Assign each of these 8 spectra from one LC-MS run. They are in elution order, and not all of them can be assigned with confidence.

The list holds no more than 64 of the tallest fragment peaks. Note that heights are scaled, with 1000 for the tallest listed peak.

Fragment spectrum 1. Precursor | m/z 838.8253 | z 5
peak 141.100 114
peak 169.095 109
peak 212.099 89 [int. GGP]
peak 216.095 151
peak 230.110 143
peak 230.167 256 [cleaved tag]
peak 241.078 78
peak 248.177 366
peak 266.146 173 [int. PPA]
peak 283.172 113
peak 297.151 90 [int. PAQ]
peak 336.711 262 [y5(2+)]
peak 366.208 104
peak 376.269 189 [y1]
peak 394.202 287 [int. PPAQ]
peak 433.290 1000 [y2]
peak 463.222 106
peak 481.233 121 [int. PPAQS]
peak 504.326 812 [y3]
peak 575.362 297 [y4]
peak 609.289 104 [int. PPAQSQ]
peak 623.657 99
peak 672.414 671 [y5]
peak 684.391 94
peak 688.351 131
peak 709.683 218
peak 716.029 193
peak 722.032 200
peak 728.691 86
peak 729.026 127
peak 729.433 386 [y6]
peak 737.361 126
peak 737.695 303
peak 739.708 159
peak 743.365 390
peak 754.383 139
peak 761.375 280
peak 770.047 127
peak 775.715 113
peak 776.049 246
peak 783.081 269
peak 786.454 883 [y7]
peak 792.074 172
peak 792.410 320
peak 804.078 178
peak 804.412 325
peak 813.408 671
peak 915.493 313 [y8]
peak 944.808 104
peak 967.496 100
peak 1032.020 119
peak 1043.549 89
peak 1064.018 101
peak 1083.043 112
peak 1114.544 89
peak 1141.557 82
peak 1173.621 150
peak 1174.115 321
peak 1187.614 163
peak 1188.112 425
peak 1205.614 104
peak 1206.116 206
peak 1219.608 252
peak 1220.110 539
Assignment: [+229.1629]-AGPAWMVTRSEGHEEK[+229.1629]PLPPAQSQTQEGGPAAGK[+229.1629] selected as M+3
Probability: 35%
Also possible: [+229.1629]-AGPAWMVTRSEGHEEK[+229.1629]PLPPAQ[+0.9840]SQTQEGGPAAGK[+229.1629] selected as M+2 20%; [+229.1629]-AGPAWMVTRSEGHEEK[+229.1629]PLPPAQSQ[+0.9840]TQEGGPAAGK[+229.1629] selected as M+2 20%; [+229.1629]-AGPAWMVTRSEGHEEK[+229.1629]PLPPAQSQTQ[+0.9840]EGGPAAGK[+229.1629] selected as M+2 10%

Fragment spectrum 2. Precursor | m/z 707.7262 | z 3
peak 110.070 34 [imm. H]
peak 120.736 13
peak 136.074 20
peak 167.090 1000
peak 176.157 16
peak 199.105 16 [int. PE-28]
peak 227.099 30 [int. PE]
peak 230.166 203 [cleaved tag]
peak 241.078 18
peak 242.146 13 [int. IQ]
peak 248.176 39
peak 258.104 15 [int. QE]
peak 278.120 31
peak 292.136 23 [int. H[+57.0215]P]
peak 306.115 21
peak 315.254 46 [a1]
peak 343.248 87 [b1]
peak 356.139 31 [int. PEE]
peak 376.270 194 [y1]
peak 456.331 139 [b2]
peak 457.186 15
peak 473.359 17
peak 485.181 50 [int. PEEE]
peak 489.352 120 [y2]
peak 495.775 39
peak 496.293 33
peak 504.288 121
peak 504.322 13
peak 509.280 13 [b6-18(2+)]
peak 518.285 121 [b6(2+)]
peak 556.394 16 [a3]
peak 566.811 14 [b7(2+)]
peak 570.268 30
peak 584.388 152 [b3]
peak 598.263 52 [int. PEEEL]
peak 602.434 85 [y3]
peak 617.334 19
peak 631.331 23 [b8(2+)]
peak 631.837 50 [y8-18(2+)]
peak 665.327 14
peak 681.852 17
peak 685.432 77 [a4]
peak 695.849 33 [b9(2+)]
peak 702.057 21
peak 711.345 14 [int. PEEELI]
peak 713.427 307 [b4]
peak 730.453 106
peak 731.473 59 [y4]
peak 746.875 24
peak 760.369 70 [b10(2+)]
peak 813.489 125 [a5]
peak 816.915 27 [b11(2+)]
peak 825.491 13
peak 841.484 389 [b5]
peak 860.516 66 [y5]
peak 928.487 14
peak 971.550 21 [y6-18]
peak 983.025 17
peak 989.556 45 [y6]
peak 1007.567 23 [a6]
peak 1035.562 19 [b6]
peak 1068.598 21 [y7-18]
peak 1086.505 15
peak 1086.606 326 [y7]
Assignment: [+229.1629]-LIQEQH[+57.0215]PEEELIK[+229.1629]
Probability: 90%

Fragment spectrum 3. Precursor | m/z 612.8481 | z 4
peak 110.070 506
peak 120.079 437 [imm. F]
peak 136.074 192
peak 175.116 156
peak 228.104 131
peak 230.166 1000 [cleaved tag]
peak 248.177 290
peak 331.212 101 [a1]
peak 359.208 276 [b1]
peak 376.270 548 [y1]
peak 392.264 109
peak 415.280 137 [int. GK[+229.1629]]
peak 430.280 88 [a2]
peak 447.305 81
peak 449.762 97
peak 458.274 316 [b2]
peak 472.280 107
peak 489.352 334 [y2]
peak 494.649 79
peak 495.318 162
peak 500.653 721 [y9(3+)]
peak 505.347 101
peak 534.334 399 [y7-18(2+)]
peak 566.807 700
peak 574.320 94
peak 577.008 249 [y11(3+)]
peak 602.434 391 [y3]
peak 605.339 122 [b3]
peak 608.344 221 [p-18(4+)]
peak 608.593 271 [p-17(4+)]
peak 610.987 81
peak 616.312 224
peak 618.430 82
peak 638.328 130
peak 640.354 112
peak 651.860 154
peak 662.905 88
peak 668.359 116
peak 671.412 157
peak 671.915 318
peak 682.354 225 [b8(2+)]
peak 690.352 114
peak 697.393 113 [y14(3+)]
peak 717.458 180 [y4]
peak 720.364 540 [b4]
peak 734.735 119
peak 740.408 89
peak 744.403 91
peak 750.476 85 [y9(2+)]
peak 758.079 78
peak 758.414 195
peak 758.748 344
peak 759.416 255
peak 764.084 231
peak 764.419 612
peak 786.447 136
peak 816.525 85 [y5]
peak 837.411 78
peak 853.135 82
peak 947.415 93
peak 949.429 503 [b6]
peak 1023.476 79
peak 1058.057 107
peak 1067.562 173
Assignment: [+229.1629]-EVFDNDGK[+229.1629]P[+15.9949]RVDILK[+229.1629]
Probability: 70%

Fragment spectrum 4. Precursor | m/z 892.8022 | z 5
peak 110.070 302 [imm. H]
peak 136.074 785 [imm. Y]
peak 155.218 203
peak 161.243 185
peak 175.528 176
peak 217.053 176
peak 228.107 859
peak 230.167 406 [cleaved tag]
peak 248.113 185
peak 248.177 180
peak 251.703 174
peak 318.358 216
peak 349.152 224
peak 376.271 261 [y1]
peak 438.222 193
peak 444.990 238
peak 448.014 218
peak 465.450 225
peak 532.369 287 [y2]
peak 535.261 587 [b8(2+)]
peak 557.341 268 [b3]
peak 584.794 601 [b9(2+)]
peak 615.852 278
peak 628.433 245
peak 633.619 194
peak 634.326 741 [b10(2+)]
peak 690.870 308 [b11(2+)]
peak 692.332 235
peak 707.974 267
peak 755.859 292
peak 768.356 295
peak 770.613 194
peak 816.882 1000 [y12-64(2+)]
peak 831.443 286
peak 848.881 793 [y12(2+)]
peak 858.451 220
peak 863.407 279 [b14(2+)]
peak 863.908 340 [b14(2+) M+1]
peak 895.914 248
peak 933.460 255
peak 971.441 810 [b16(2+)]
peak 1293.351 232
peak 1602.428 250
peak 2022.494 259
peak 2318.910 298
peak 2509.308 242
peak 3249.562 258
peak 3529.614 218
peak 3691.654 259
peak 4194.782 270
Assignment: [+229.1629]-VIDC[+57.0215]SGAHVVLDDDTDVGYVEDGTPC[+57.0215]GPSMM[+15.9949]C[+57.0215]LDRK[+229.1629] selected as M+2
Probability: 50%
Also possible: [+229.1629]-VIDC[+57.0215]SGAHVVLDDDTDVGYVEDGTPC[+57.0215]GPSM[+15.9949]MC[+57.0215]LDRK[+229.1629] selected as M+2 40%

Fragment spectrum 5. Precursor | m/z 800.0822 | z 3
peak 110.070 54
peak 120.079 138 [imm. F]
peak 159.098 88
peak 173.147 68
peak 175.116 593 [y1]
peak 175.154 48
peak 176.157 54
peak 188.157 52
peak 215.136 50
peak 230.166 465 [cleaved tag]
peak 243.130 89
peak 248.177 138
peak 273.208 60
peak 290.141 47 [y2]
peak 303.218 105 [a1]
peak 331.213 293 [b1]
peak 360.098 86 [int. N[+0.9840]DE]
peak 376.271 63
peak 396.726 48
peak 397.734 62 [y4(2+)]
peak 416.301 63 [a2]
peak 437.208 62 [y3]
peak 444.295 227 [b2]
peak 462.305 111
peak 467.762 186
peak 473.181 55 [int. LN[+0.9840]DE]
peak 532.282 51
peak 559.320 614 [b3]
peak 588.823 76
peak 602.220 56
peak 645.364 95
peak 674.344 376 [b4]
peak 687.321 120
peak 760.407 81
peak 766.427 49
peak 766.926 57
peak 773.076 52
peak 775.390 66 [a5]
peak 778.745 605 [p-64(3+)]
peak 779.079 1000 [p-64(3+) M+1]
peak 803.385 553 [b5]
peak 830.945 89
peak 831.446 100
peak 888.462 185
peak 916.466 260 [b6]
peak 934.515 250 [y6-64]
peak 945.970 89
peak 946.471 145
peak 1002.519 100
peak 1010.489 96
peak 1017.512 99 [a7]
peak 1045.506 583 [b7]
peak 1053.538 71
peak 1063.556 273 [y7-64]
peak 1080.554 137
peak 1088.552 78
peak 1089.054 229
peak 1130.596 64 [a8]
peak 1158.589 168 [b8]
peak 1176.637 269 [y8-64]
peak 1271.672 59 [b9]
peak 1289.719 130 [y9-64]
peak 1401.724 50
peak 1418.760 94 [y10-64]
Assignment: [+229.1629]-TLN[+0.9840]DELEIIEGM[+15.9949]K[+229.1629]FDR
Probability: 99%

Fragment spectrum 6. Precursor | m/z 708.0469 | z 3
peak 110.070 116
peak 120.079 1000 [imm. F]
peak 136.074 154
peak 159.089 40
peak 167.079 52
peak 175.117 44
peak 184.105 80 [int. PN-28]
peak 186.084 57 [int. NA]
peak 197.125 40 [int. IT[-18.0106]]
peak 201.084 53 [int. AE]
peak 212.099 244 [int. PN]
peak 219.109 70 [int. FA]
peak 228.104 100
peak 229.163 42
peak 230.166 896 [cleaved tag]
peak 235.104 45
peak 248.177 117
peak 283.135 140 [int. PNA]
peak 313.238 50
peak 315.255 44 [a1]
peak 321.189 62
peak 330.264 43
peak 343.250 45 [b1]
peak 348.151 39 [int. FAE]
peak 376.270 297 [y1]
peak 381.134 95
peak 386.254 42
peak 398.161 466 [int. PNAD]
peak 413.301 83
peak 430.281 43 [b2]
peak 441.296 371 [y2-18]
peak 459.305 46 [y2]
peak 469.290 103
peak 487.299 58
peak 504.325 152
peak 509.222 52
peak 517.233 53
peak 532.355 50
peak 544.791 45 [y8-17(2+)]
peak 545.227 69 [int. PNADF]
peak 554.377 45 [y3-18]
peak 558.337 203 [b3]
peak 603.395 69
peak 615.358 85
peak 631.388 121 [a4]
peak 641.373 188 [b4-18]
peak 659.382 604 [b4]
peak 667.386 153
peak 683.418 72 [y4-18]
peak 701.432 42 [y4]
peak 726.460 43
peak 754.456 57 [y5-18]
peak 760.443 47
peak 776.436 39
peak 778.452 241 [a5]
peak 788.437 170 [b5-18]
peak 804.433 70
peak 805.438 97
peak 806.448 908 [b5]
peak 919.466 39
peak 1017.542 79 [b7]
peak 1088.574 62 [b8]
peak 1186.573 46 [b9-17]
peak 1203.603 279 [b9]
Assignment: [+229.1629]-LSQTFPNADFAEIT[-18.0106]K[+229.1629]
Probability: 90%

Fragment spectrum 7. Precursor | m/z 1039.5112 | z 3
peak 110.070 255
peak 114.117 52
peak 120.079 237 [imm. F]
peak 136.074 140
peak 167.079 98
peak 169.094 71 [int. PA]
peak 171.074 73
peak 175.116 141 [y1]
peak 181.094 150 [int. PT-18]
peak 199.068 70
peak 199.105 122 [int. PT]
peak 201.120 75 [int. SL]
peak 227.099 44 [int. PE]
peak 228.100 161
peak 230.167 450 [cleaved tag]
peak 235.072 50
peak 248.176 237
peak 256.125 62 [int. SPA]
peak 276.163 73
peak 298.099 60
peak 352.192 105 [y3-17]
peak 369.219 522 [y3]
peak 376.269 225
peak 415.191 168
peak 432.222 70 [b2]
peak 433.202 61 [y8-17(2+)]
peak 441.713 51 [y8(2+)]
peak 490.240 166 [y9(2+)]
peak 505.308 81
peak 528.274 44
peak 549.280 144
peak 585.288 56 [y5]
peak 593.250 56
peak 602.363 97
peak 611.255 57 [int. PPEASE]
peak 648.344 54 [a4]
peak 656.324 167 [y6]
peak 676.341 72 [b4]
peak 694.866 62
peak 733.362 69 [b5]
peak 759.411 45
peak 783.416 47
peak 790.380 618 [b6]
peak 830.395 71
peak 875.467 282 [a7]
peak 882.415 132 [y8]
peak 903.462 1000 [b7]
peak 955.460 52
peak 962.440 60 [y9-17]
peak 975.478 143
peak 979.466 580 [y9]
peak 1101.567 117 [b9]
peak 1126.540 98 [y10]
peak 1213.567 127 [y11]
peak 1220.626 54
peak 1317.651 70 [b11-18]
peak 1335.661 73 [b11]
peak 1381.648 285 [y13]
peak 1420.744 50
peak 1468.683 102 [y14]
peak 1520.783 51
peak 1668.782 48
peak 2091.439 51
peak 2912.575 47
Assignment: [+229.1629]-DSPFGGLPTFSLAQSPASFPPEASEPPR selected as M+1
Probability: 98%

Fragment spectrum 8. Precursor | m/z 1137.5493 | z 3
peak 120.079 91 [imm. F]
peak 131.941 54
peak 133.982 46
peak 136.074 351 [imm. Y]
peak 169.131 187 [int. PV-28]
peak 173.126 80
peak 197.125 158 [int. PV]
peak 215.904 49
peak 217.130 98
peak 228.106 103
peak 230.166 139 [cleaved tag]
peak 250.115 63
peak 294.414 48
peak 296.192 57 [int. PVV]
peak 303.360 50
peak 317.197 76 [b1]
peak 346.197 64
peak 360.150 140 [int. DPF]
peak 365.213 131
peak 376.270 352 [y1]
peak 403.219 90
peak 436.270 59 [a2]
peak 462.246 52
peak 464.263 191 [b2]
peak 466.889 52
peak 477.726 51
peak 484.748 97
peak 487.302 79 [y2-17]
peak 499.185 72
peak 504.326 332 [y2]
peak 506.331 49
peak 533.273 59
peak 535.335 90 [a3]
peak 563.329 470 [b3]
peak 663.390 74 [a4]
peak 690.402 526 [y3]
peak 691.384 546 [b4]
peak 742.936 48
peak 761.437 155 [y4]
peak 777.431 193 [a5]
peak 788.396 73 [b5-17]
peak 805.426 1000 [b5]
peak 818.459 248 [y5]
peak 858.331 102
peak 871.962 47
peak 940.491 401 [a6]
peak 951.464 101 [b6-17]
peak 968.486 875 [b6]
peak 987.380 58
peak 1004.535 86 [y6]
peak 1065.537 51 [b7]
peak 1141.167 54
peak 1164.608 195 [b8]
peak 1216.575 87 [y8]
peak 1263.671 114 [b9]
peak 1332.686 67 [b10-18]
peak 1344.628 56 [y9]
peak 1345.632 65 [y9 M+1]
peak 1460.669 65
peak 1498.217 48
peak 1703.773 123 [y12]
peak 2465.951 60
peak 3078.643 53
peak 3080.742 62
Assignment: [+229.1629]-SFVQNYPVVSIEDPFDQD[-18.0106]DWGAWQK[+229.1629]
Probability: 40%
Also possible: [+229.1629]-SFVQNYPVVSIEDPFDQDD[-18.0106]WGAWQK[+229.1629] 40%

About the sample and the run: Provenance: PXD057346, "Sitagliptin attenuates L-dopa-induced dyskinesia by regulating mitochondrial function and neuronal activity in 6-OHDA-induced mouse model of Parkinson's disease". Taxon: Mus musculus. The sample: run type: fraction series; material: striatum; mixed conditions: vehicle + L-dopa and sitagliptin + L-dopa; fraction: fraction 07. The proteins had been digested by trypsin. Data were collected with HCD fragmentation on Orbitrap Exploris 240.